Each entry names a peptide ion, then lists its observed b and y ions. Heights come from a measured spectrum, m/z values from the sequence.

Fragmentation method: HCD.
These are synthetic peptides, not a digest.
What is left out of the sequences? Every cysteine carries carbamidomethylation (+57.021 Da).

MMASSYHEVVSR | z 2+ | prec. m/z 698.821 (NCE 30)
175.119|0.09 <y1+> / 262.151|0.12 <y2+> / 263.088|0.48 <b2+>
334.125|0.21 <b3+> / 361.219|0.14 <y3+> / 363.698|0.17 <y6++>
421.157|0.04 <b4+> / 445.230|0.08 <y7++> / 460.288|0.21 <y4+>
488.746|0.15 <y8++> / 532.262|0.45 <y9++> / 567.781|0.74 <y10++>
589.330|0.34 <y5+> / 633.301|0.54 <y11++> / 726.389|0.59 <y6+>
808.312|0.06 <b7+> / 889.453|0.37 <y7+> / 937.354|0.09 <b8+>
976.485|0.46 <y8+> / 1036.423|0.07 <b9+> / 1063.517|0.65 <y9+>
1134.554|1.00 <y10+> / 1265.594|0.17 <y11+>

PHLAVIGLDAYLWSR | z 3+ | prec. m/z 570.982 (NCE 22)
175.119|0.05 <y1+> / 235.119|0.03 <b2+> / 262.151|0.22 <y2+>
281.161|0.10 <y4++> / 316.200|0.02 <b6++> / 344.711|0.10 <b7++>
348.203|0.02 <b3+> / 362.692|0.17 <y5++> / 398.211|0.06 <y6++>
401.253|0.09 <b8++> / 419.240|0.04 <b4+> / 448.230|1.00 <y3+>
455.725|0.07 <y7++> / 458.766|0.62 <b9++> / 494.285|0.44 <b10++>
512.267|0.05 <y8++> / 518.309|0.33 <b5+> / 540.777|0.03 <y9++>
561.314|0.90 <y4+> / 575.816|0.29 <b11++> / 597.319|0.05 <y10++>
631.393|0.29 <b6+> / 632.358|0.19 <b12++> / 688.414|0.56 <b7+>
724.378|0.79 <y5+> / 768.914|0.01 <b14++> / 795.415|0.32 <y6+>
801.498|0.17 <b8+> / 910.442|0.49 <y7+> / 916.525|0.19 <b9+>
987.562|0.36 <b10+> / 1023.526|0.02 <y8+> / 1080.547|0.07 <y9+>
1150.625|0.18 <b11+> / 1263.710|0.03 <b12+>

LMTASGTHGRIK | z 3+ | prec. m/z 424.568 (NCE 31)
147.113|0.04 <y1+> / 245.132|0.10 <b2+> / 260.197|0.02 <y2+>
305.693|0.10 <y5++> / 346.180|0.01 <b3+> / 356.217|0.04 <y6++>
384.727|0.08 <y7++> / 416.298|0.02 <y3+> / 428.243|0.46 <y8++>
463.762|0.31 <y9++> / 473.319|0.21 <y4+> / 506.753|0.03 <b10++>
514.286|1.00 <y10++> / 579.806|0.30 <y11++> / 610.378|0.19 <y5+>
711.426|0.06 <y6+> / 768.448|0.11 <y7+> / 855.480|0.23 <y8+>
926.517|0.07 <y9+> / 1027.564|0.02 <y10+>

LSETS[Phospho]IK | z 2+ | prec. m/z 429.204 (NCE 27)
147.113|0.12 <y1+> / 201.123|0.37 <b2+> / 260.197|0.09 <y2+>
427.195|0.03 <y3+> / 528.243|0.07 <y4+> / 657.286|0.17 <y5+>
744.318|1.00 <y6+>

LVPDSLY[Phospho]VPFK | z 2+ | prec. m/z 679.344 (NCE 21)
213.160|0.03 <b2+> / 573.268|1.00 <y9++> / 933.448|0.01 <y7+>
1145.528|0.06 <y9+>

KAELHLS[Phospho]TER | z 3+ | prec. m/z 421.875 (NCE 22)
175.119|0.09 <y1+> / 290.166|0.15 <b5++> / 304.162|0.02 <y2+>
329.182|0.04 <b3+> / 343.149|0.14 <y5++> / 346.708|0.05 <b6++>
405.209|0.11 <y3+> / 411.679|0.13 <y6++> / 430.207|0.02 <b7++>
442.266|0.04 <b4+> / 468.221|0.21 <y7++> / 532.742|0.20 <y8++>
568.261|1.00 <y9++> / 572.208|0.12 <y4+> / 579.325|0.20 <b5+>
685.292|0.06 <y5+> / 822.351|0.03 <y6+>

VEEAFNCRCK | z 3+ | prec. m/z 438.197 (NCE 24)
147.113|0.01 <y1+> / 229.118|0.18 <b2+> / 358.161|0.01 <b3+>
369.163|0.03 <y5++> / 442.697|0.11 <y6++> / 478.215|0.20 <y7++>
542.737|1.00 <y8++> / 607.258|0.93 <y9++> / 623.275|0.03 <y4+>
737.318|0.06 <y5+> / 884.387|0.04 <y6+> / 955.424|0.03 <y7+>

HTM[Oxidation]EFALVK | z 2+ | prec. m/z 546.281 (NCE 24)
147.113|1.00 <y1+> / 239.114|0.50 <b2+> / 246.181|0.43 <y2+>
367.152|0.13 <b6++> / 423.694|0.11 <b7++> / 477.752|0.16 <y8++>
577.371|0.10 <y5+> / 733.297|0.31 <b6+> / 846.381|0.88 <b7+>
853.449|0.42 <y7+> / 945.450|0.90 <b8+> / 954.496|0.54 <y8+>

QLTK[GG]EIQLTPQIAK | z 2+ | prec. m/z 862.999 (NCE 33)
147.113|0.12 <y1+> / 218.150|0.19 <y2+> / 242.150|0.12 <b2+>
331.234|0.15 <y3+> / 343.198|0.12 <b3+> / 556.345|1.00 <y5+>
657.393|0.34 <y6+> / 714.378|0.05 <b5+> / 770.477|0.22 <y7+>
827.462|0.05 <b6+> / 898.536|0.27 <y8+> / 955.521|0.12 <b7+>
1011.620|0.30 <y9+> / 1140.662|0.32 <y10+> / 1169.652|0.05 <b9+>
1382.800|0.05 <y11+> / 1483.848|0.08 <y12+>

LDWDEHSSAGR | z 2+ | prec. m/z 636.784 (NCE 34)
175.119|0.28 <y1+> / 229.118|0.20 <b2+> / 232.140|0.09 <y2+>
303.178|0.13 <y3+> / 307.654|0.21 <y6++> / 372.175|0.15 <y7++>
390.210|0.35 <y4+> / 415.198|0.04 <b3+> / 429.689|0.32 <y8++>
477.242|1.00 <y5+> / 522.728|0.74 <y9++> / 530.225|0.07 <b4+>
580.242|0.55 <y10++> / 614.300|0.97 <y6+> / 659.267|0.03 <b5+>
743.343|0.64 <y7+> / 796.326|0.07 <b6+> / 858.370|0.81 <y8+>
1044.449|0.30 <y9+> / 1159.476|0.14 <y10+>

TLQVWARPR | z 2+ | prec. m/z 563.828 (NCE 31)
175.119|0.33 <y1+> / 215.139|0.52 <b2+> / 272.172|0.57 <y2+>
343.198|1.00 <b3+> / 392.732|0.22 <y6++> / 428.273|0.04 <y3+>
442.266|0.24 <b4+> / 456.762|0.99 <y7++> / 499.310|0.36 <y4+>
513.304|0.40 <y8++> / 685.389|0.86 <y5+> / 699.382|0.04 <b6+>
784.458|0.48 <y6+> / 855.484|0.31 <b7+> / 912.516|0.47 <y7+>
952.536|0.06 <b8+>

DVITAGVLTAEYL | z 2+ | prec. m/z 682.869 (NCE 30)
132.102|0.55 <y1+> / 215.103|0.75 <b2+> / 295.165|1.00 <y2+>
328.187|0.32 <b3+> / 429.234|0.20 <b4+> / 500.271|0.07 <b5+>
557.293|0.37 <b6+> / 656.361|0.46 <b7+> / 769.445|0.15 <b8+>
870.493|0.08 <b9+> / 1037.551|0.05 <y10+> / 1070.573|0.08 <b11+>